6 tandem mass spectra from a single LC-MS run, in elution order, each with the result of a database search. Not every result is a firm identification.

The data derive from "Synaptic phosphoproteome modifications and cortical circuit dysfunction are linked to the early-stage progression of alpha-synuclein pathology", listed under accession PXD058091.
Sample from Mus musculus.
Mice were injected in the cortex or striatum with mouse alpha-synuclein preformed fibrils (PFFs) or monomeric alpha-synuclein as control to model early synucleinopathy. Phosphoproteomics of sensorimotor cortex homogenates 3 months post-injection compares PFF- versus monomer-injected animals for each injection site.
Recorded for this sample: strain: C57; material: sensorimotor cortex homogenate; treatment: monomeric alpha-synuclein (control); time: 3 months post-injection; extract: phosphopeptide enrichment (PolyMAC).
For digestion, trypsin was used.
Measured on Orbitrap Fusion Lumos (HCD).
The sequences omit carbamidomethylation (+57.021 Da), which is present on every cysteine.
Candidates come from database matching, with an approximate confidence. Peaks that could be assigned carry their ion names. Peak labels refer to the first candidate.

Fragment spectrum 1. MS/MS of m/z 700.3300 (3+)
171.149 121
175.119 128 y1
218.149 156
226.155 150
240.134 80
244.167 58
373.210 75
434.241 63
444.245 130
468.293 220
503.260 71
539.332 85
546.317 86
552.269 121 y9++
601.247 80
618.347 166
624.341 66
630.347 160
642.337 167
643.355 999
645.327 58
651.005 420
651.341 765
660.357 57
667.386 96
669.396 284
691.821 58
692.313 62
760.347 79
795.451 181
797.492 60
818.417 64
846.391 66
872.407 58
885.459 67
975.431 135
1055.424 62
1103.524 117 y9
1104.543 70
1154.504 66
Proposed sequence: RASPHSSGESVAAFSLY(ph)PR (prob. 0.30) / RASPHSSGESVAAFS(ph)LYPR (prob. 0.15) / RAS(ph)PHSSGESVAAFSLYPR (prob. 0.05)
Too few site-determining ions to place the modification firmly.

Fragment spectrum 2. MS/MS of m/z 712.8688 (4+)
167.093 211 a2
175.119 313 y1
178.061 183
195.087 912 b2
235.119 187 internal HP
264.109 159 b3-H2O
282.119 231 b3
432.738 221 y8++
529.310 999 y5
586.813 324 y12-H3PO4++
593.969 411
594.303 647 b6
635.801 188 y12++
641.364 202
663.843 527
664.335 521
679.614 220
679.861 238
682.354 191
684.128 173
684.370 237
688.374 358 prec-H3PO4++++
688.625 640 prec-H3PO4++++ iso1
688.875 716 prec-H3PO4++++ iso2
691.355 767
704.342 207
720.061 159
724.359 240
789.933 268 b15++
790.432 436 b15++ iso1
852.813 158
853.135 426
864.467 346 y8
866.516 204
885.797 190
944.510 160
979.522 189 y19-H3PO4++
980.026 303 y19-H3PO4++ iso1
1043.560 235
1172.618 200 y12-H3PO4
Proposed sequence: GHSAQIAKPIRPGQHPAAS(ph)PTHPGTVR (prob. 0.90)
Error: +1.9 ppm | Intensity explained: 58%

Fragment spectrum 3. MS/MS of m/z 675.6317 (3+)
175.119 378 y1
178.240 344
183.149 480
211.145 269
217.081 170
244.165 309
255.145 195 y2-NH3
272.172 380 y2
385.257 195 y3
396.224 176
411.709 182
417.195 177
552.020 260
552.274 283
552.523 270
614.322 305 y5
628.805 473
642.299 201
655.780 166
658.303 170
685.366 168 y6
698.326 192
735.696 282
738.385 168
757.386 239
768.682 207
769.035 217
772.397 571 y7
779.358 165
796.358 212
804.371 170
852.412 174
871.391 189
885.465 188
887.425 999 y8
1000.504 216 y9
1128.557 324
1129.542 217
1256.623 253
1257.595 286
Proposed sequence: (ac)-ATDDKSS(ph)PTLDSANDLPR (prob. 0.65) / (ac)-ATDDKS(ph)SPTLDSANDLPR (prob. 0.15)
Too few site-determining ions to place the modification firmly.

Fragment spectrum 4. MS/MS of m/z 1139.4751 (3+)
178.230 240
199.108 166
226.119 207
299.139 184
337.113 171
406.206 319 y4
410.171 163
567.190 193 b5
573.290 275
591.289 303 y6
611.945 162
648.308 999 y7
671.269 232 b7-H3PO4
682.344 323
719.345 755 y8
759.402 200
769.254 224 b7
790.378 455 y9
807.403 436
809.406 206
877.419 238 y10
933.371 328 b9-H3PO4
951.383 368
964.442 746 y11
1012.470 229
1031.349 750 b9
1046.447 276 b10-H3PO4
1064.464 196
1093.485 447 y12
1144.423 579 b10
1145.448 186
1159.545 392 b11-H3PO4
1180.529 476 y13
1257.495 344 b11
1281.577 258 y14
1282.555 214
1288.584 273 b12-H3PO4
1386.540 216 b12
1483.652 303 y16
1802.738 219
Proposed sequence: RGS(ph)DASDFDLLETQSACSDTSESSAAGGQGSSR (prob. 0.75) / RGSDAS(ph)DFDLLETQSACSDTSESSAAGGQGSSR (prob. 0.15)
Too few site-determining ions to place the modification firmly.

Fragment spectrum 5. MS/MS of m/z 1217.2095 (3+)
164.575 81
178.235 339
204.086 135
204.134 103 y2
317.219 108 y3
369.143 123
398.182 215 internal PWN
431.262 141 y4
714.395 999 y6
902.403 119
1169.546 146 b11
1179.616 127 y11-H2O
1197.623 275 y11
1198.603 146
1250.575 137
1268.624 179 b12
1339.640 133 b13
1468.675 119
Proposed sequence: (ac)-SGEDSEVRPVAVAEGSSNGSSGSPS(ph)PGDTLPWNLGK (prob. 0.35) / (ac)-SGEDSEVRPVAVAEGSSNGSSGS(ph)PSPGDTLPWNLGK (prob. 0.25) / (ac)-SGEDSEVRPVAVAEGS(ph)SNGSSGSPSPGDTLPWNLGK (prob. 0.05) / (ac)-SGEDSEVRPVAVAEGSSNGSS(ph)GSPSPGDTLPWNLGK (prob. 0.05)
Too few site-determining ions to place the modification firmly.

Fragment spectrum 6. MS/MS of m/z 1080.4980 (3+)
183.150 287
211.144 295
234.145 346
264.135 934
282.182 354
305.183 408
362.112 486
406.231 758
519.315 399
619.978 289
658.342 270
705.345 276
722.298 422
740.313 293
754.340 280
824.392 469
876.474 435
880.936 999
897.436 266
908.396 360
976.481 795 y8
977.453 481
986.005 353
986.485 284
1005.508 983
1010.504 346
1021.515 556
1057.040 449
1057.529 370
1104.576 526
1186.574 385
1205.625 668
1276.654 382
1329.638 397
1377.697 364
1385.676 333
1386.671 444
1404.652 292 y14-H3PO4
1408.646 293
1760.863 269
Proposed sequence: QSGLGSQCTGLFSTTVLGGSSS(ph)APNLQDYAR (prob. 0.20) / QSGLGSQCTGLFSTTVLGGSS(ph)SAPNLQDYAR (prob. 0.20) / QSGLGSQCTGLFSTTVLGGS(ph)SSAPNLQDYAR (prob. 0.10)
Too few site-determining ions to place the modification firmly.